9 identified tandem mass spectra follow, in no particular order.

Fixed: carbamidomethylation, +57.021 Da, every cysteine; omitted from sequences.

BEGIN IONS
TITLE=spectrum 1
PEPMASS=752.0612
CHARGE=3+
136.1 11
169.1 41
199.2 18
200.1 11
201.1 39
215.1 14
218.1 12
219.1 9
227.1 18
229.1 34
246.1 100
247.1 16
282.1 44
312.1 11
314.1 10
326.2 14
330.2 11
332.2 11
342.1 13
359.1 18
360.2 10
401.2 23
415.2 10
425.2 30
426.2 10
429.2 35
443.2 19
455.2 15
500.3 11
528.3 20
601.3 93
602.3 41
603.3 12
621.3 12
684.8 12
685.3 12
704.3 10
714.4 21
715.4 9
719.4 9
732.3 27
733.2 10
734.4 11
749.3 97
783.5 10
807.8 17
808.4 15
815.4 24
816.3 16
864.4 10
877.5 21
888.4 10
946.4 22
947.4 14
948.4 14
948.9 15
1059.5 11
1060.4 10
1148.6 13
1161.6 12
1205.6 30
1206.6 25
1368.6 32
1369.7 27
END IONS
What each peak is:
136.1,imm(Y)
218.1,a2+
229.1,b2-NH3+ or b4++
246.1,b2+
342.1,b3-NH3+
359.1,b3+
684.8,y13++
732.3,y7-NH3+
733.2,y7-NH3+ iso1
734.4,y14++
749.3,y7+
807.8,y15++
864.4,y16++
877.5,y8+
948.9,y18++
1148.6,y11+
1205.6,y12+
1206.6,y12+ iso1
1368.6,y13+
1369.7,y13+ iso1
Candidates, best first:
1. MNIPAIFVYGGTIKPGNYNGK: 0.99

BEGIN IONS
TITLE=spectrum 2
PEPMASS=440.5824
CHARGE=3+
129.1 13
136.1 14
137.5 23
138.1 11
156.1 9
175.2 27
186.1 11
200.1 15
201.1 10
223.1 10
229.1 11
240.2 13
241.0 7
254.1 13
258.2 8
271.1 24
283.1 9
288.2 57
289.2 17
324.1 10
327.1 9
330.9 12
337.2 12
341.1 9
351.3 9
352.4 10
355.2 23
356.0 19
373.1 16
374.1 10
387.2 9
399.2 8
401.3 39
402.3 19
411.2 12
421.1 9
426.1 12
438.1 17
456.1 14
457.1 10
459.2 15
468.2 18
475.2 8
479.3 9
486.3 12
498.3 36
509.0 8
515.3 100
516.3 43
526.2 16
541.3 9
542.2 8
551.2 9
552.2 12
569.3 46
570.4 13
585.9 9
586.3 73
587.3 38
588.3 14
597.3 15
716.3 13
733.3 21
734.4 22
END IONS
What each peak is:
175.2,y1+
240.2,b2-H2O+
258.2,b2+
288.2,y2+
355.2,b3-H2O+
373.1,b3+
401.3,y3+
468.2,b4-H2O+
486.3,b4+
498.3,y4-NH3+
515.3,y4+
516.3,y4+ iso1
569.3,b5-H2O+ or y5-NH3+
586.3,y5+
733.3,y6+
734.4,b6+
Candidates, best first:
1. EKDLTFANILR: 0.99

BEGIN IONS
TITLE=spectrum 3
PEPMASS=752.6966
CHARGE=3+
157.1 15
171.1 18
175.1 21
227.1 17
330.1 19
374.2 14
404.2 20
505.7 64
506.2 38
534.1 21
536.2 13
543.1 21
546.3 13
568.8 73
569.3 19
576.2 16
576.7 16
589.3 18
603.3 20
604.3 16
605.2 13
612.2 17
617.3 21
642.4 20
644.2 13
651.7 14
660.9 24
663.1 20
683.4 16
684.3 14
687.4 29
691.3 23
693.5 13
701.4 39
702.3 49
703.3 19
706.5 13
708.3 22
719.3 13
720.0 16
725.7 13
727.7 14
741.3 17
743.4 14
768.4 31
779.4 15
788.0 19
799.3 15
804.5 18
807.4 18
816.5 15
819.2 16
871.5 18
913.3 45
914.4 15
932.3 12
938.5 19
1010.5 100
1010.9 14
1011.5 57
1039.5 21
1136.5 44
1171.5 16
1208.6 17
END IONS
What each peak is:
330.1,b3+
404.2,y4+
505.7,y10++
612.2,b6+
702.3,y7+
703.3,y7+ iso1
741.3,b7+
816.5,y8+
871.5,y16++
913.3,y9+
914.4,y9+ iso1
1010.5,y10+
1208.6,y12+
Candidates, best first:
1. NSQGKPEFCPTPPNPNSSLGK: 0.99

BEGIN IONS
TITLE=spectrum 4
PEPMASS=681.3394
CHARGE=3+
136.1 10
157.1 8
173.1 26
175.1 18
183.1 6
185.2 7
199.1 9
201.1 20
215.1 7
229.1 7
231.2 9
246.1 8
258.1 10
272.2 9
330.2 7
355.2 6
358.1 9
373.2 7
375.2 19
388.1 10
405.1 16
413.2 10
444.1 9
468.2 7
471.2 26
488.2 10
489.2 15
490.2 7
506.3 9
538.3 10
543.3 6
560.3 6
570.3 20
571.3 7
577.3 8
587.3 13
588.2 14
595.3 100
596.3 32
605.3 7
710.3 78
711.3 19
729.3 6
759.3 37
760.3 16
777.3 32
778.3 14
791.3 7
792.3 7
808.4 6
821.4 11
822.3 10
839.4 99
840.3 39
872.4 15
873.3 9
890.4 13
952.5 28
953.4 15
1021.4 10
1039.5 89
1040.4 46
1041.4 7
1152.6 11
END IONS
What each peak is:
136.1,imm(Y)
157.1,y1-H2O+
175.1,y1+
258.1,b2+
375.2,y3+
388.1,b3-NH3+
405.1,b3+
488.2,b4-H2O+
489.2,b4-NH3+
506.3,b4+
538.3,y4+
587.3,b5-H2O+
588.2,b5-NH3+
595.3,y5+
596.3,y5+ iso1
605.3,b5+
710.3,y6+
711.3,y6+ iso1
759.3,b7-H2O+
777.3,b7+
778.3,b7+ iso1
821.4,y7-H2O+
839.4,y7+
840.3,y7+ iso1
872.4,b8-H2O+
890.4,b8+
952.5,y8+
953.4,y8+ iso1
1039.5,y9+
1040.4,y9+ iso1
1152.6,y10+
Candidates, best first:
1. QEFTVGDLLSLEDGYSIR: 0.99

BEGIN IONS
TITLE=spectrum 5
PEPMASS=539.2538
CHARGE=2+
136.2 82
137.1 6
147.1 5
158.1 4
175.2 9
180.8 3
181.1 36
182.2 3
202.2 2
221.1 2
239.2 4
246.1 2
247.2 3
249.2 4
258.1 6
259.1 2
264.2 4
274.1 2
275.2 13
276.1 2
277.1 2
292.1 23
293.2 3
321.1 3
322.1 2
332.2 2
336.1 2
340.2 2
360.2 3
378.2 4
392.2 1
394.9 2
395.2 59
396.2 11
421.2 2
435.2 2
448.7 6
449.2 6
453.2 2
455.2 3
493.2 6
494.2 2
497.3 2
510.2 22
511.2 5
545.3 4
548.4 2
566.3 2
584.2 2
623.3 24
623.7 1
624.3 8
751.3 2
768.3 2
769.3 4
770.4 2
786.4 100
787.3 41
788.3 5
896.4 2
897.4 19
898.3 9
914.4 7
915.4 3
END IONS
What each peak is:
158.1,y1-NH3+
175.2,y1+
264.2,a2+
275.2,b2-NH3+
292.1,b2+
321.1,y2-NH3+
378.2,y3-NH3+
395.2,y3+
396.2,y3+ iso1
455.2,b3+
493.2,y4-NH3+
494.2,y4-NH3+ iso1
510.2,y4+
511.2,y4+ iso1
623.3,y5+
768.3,y6-H2O+
769.3,y6-NH3+
770.4,y6-NH3+ iso1
786.4,y6+
787.3,y6+ iso1
897.4,y7-NH3+
898.3,y7-NH3+ iso1
914.4,y7+
915.4,y7+ iso1
Candidates, best first:
1. YQYIDGYR: 0.99

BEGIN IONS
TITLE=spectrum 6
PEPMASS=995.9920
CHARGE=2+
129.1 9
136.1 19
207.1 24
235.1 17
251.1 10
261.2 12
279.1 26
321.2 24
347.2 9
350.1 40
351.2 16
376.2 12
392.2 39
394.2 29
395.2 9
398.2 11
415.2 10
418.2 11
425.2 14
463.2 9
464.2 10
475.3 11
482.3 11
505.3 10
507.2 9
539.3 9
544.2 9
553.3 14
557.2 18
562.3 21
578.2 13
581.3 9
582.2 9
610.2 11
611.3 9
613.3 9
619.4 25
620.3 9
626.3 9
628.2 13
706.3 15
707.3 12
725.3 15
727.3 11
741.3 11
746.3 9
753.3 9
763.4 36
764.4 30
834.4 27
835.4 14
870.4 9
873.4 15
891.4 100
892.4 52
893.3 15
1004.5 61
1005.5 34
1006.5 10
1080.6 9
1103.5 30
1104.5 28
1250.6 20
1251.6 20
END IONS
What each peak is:
129.1,y1-H2O+
136.1,imm(Y)
207.1,a2+
235.1,b2+
321.2,y3+
350.1,b3+
392.2,y4+
505.3,y5+
562.3,y6+
610.2,b5-H2O+
619.4,y7+
620.3,y7+ iso1
628.2,b5+
706.3,y8+
741.3,b6+
746.3,y9-NH3+
763.4,y9+
834.4,y10+
835.4,y10+ iso1
873.4,y11-H2O+
891.4,y11+
892.4,y11+ iso1
1004.5,y12+
1005.5,y12+ iso1
1103.5,y13+
1250.6,y14+
1251.6,y14+ iso1
Candidates, best first:
1. AYDYDLFVIGAGSGGLASSK: 0.99

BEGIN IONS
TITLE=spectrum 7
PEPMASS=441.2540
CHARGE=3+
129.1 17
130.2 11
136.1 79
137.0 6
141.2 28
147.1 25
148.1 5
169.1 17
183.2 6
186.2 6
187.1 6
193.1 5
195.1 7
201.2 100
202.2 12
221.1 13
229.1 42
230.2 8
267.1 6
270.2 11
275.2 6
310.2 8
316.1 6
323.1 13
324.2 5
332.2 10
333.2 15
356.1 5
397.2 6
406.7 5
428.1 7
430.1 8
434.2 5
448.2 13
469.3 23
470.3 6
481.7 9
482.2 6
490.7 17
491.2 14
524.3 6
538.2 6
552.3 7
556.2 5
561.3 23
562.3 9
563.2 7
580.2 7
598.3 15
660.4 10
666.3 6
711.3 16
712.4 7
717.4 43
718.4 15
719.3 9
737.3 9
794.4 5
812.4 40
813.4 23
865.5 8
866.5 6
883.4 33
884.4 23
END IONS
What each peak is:
147.1,y1+
201.2,a2+
229.1,b2+
275.2,y2+
332.2,y3+
356.1,y6++
406.7,y7++
469.3,y4+
470.3,y4+ iso1
481.7,y9-H2O++
490.7,y9++
524.3,b10++
598.3,y5+
711.3,y6+
712.4,y6+ iso1
794.4,y7-H2O+
812.4,y7+
813.4,y7+ iso1
865.5,y8-H2O+
883.4,y8+
884.4,y8+ iso1
Candidates, best first:
1. DLIPATLEHGKK: 0.99

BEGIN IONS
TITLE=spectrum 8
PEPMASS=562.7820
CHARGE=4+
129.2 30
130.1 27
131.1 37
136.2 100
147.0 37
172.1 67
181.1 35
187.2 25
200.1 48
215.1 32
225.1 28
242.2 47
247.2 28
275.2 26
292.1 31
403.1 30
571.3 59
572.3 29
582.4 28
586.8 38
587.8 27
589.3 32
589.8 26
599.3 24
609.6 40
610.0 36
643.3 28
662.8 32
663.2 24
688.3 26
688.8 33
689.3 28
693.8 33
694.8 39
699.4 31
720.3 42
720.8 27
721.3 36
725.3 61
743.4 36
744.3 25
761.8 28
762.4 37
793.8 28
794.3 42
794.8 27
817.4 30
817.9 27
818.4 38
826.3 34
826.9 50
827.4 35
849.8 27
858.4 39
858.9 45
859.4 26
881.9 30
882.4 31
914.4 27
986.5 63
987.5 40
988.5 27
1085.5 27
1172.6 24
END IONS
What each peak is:
129.2,y1-H2O+
136.2,imm(Y)
147.0,y1+
187.2,y3++
225.1,b2-NH3+
242.2,b2+
582.4,y5-NH3+
589.3,y10++
599.3,y5+
662.8,y11++
720.3,y12++
794.3,y13++
858.9,y14++
Candidates, best first:
1. IQYQEFDM(ox)GHEVRPEILK: 0.99

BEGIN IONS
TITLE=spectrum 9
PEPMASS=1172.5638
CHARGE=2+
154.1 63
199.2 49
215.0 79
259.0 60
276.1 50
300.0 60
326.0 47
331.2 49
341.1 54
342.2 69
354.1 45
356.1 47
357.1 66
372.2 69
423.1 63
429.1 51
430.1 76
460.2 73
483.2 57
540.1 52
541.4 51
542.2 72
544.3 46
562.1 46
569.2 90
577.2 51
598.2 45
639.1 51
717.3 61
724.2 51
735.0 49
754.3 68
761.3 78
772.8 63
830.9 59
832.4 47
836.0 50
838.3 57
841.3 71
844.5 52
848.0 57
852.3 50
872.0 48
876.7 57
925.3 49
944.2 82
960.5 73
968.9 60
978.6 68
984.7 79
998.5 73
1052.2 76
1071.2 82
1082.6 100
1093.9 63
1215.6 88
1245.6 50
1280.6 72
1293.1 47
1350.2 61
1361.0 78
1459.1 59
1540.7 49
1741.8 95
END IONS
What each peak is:
215.0,a2+
276.1,y2+
372.2,b3+
761.3,y6+
832.4,y7+
960.5,y8+
Candidates, best first:
1. LEEMTPEELAQLQAEVEQEK: 0.90

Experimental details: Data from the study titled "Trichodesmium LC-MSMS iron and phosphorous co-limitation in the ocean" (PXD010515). The material is from Trichodesmium erythraeum IMS101. The sample: strain: IMS101. Protease used: trypsin. The peptides were measured on Orbitrap Fusion. MS2 resolution: low (0.5 m/z tolerance).